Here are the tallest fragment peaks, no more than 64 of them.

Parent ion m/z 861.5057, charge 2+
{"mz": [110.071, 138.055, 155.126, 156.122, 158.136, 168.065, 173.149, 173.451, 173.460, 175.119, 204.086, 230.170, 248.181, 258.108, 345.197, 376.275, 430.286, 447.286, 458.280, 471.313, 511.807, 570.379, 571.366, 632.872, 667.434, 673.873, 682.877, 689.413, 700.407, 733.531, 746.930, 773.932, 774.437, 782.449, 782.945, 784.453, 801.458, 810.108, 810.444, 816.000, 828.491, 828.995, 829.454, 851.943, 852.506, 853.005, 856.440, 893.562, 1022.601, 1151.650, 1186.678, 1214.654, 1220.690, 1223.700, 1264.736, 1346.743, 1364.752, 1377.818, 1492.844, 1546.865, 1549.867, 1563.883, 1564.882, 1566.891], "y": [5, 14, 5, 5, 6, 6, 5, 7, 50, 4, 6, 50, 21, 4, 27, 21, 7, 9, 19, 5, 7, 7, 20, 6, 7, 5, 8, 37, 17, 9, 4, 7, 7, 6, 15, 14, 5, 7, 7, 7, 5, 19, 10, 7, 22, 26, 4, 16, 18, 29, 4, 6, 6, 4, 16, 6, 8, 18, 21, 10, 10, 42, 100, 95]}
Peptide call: [+229.1629]-DLLEEC[+57.0215]K[+229.1629]K[+229.1629]
Confidence in the match: very high, 99%
Modified residues: a TMT 6/10/11-plex tag on the N-terminus, carbamidomethylation on C6, a TMT 6/10/11-plex tag on K7 and a TMT 6/10/11-plex tag on K8
Monoisotopic mass: 1721.0002 Da
Precursor mass error: -1.9 ppm
Explained intensity: 40%
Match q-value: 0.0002
Protein match: Ubiquitin carboxyl-terminal hydrolase 7 (USP7, Q93009)
Species: Homo sapiens
Observed mass: 1720.997 Da
Ion assignments: 376.28 (y1); 733.53 (y2); 893.56 (y3); 1022.60 (y4); 511.81 (y4^2+); 1151.65 (y5); 1264.74 (y6); 632.87 (y6^2+); 1377.82 (y7); 689.41 (y7^2+); 345.20 (b1); 458.28 (b2); 571.37 (b3); 700.41 (b4); 829.45 (b5); 1346.74 (b7); 673.87 (b7^2+); 430.29 (a2); 801.46 (a5); 852.51 (p-H2O^2+); 230.17 (cleaved tag); 853.01 (p-H2O^2+ 13C)

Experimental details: The sample was prepared from Homo sapiens. Experimental condition: material: sperm from semen; clinical group: normal. The peptides result from digestion with trypsin. Fragmentation was carried out by HCD, with Orbitrap Fusion as the instrument.